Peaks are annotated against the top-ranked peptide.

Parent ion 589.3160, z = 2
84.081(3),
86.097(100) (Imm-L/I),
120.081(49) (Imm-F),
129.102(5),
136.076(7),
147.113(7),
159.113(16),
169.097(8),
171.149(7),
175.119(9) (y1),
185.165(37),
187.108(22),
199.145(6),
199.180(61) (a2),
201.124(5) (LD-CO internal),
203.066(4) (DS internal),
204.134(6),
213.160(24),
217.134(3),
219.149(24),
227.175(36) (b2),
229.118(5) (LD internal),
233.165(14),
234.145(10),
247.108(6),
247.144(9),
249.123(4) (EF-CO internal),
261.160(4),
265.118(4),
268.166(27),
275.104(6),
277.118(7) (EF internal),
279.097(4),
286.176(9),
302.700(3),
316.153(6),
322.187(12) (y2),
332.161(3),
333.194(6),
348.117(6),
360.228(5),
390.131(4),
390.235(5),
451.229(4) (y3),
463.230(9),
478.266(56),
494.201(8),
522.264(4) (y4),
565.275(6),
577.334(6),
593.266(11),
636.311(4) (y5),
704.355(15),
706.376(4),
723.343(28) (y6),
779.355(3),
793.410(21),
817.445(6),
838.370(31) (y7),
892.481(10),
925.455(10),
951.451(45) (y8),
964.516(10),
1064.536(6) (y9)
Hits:
1) LLLDSNAEFR (prob. 99%)
Chemical formula: C52H84N14O17
Monoisotopic mass: 1176.6139 Da
Mass error: +3.0 ppm
Bond coverage: 9 of 9
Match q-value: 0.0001
Order not fixed by the main ion series: none
Likely also present: VSVVSEVPFSK/2 at m/z 589.33, with 147.113 (y1), 187.108 (b2), 234.145 (y2), 286.176 (b3), 478.266 (y4), 577.334 (y5), 706.376 (y6), 793.410 (y7), 892.481 (y8)

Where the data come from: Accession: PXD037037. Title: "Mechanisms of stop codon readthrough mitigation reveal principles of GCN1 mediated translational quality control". Organisms in this study: Caenorhabditis elegans and Homo sapiens. For digestion, trypsin was used. These are HCD spectra acquired on Q Exactive HF.